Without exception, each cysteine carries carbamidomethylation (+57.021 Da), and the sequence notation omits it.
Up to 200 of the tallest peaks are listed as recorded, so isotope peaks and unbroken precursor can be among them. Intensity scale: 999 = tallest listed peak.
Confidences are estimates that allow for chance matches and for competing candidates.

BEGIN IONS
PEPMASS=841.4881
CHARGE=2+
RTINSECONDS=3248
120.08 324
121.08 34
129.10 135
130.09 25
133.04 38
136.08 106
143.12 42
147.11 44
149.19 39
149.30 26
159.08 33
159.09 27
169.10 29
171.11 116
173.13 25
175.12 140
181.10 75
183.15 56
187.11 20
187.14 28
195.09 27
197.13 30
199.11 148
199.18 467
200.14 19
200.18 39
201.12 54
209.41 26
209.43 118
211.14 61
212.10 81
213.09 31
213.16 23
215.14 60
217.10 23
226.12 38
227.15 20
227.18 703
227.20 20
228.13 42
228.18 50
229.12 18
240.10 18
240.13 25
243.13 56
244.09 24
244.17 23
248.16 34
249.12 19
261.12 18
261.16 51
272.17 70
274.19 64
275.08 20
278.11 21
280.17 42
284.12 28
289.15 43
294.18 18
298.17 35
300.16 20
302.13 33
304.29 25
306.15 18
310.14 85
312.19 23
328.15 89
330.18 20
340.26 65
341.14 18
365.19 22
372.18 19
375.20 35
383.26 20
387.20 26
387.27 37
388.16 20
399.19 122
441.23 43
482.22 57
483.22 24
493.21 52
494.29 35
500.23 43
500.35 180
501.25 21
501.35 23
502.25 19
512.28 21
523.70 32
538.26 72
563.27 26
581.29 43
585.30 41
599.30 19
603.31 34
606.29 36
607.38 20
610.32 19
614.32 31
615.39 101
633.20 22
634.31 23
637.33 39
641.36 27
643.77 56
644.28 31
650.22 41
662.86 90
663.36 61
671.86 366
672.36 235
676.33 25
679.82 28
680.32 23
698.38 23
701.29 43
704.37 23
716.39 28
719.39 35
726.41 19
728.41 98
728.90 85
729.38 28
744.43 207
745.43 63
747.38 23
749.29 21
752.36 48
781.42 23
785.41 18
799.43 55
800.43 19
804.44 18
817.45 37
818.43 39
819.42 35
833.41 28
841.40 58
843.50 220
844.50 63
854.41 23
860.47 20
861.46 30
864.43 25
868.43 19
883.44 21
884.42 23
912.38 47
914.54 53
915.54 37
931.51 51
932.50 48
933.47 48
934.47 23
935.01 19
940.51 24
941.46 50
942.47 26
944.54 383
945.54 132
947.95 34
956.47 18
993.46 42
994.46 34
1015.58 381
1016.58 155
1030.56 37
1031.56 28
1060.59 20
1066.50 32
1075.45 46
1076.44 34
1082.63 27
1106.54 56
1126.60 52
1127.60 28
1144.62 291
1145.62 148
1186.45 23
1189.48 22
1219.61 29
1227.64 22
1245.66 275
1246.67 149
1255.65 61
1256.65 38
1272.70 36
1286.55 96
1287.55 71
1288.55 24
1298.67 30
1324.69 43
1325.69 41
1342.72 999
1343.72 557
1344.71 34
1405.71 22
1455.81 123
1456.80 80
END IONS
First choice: LILPTEATVEDLLVR, confident, 99%
Chemical formula: C76H132N18O24
Calculated mass: 1680.9662 Da
Mass error: -2.7 ppm
Share of listed intensity explained: 60%
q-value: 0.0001
Stretches of unproven order: none
Identified fragments: 171.11 -> int PT-CO; 173.13 -> int TV-CO; 175.12 -> y1; 181.10 -> int PT-H2O; 183.15 -> int LP-CO; 199.11 -> int PT; 199.18 -> a2; 200.18 -> a2 iso1; 201.12 -> int TV; 211.14 -> int LP; 213.16 -> int LV; 227.18 -> b2; 228.18 -> b2 iso1; 229.12 -> int VE; 274.19 -> y2; 284.12 -> int TEA-H2O; 294.18 -> int LPT-H2O; 302.13 -> int TEA; 310.14 -> int PTE-H2O; 312.19 -> int LPT; 328.15 -> int PTE; 340.26 -> b3; 387.27 -> y3; 399.19 -> int PTEA; 441.23 -> int LPTE; 500.23 -> int PTEAT; 500.35 -> y4; 501.35 -> y4 iso1; 599.30 -> int PTEATV; 615.39 -> y5; 662.86 -> y12-H2O(2+); 671.86 -> y12(2+); 672.36 -> y12(2+) iso1; 719.39 -> y13-H2O(2+); 726.41 -> y6-H2O; 728.41 -> y13(2+); 744.43 -> y6; 745.43 -> y6 iso1; 843.50 -> y7; 844.50 -> y7 iso1; 944.54 -> y8; 945.54 -> y8 iso1; 1015.58 -> y9; 1016.58 -> y9 iso1; 1126.60 -> y10-H2O; 1127.60 -> y10-H2O iso1; 1144.62 -> y10; 1145.62 -> y10 iso1; 1227.64 -> y11-H2O; 1245.66 -> y11; 1246.67 -> y11 iso1; 1324.69 -> y12-H2O; 1325.69 -> y12-H2O iso1; 1342.72 -> y12; 1343.72 -> y12 iso1; 1455.81 -> y13

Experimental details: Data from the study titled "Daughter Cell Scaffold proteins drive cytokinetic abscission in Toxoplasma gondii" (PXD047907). Material from Toxoplasma gondii GT1 was analysed. The study characterises Daughter Cell Scaffold proteins (DCS1, DCS2, PP2A-B2/DCS3) needed for cytokinetic abscission in Toxoplasma gondii tachyzoites. HA-tagged auxin-degradable strains and the parental Tir1 strain were used in anti-HA co-immunoprecipitations, with input and bound fractions analysed by mass spectrometry to find interacting partners. Sample details: material: tachyzoites. Cleaved with trypsin. Recorded on Q Exactive.